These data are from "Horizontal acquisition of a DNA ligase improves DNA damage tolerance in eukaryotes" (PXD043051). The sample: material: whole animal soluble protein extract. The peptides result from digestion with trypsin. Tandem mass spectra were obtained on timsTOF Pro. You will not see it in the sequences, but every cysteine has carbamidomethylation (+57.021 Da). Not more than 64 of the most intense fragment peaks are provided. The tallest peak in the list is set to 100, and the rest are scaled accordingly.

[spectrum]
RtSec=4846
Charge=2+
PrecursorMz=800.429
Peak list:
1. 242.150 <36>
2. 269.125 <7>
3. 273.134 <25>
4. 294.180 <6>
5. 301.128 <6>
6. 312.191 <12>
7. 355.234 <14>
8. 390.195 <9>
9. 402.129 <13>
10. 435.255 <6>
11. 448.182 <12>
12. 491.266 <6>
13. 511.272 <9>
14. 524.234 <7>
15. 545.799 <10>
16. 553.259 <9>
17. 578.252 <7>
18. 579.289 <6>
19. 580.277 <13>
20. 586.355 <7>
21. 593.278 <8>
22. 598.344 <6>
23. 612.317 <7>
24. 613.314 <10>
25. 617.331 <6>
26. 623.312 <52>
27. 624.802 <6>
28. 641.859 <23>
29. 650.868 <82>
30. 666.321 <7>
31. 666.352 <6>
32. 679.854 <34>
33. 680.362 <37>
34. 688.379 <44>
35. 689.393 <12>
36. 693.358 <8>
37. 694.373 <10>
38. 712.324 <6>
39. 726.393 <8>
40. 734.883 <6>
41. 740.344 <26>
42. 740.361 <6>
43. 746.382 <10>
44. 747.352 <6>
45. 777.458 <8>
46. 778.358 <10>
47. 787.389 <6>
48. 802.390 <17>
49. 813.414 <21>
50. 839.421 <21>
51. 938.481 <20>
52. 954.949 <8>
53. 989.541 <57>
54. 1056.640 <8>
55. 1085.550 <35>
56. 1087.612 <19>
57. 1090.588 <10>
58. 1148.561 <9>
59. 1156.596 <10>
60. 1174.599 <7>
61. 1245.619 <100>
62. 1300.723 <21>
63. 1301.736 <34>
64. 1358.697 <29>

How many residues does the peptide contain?
The peptide has 13 residues.

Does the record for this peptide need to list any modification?
None to report.

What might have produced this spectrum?
LQLPSTFFLYENK 99%

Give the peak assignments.
390.195 = y3 +ENK; 553.259 = y4 +Y; 666.352 = y5 +L; 813.414 = y6 +F; 1148.561 = y9 +STF; 1245.619 = y10 +P; 623.312 = y10^2+; 1358.697 = y11 +L; 679.854 = y11^2+; 242.150 = b2 +LQ; 355.234 = b3 +L; 734.883 = y12-H2O^2+; 435.255 = b4-NH3; 580.277 = PSTFF internal; 693.358 = PSTFFL internal

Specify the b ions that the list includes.
b2 and b3.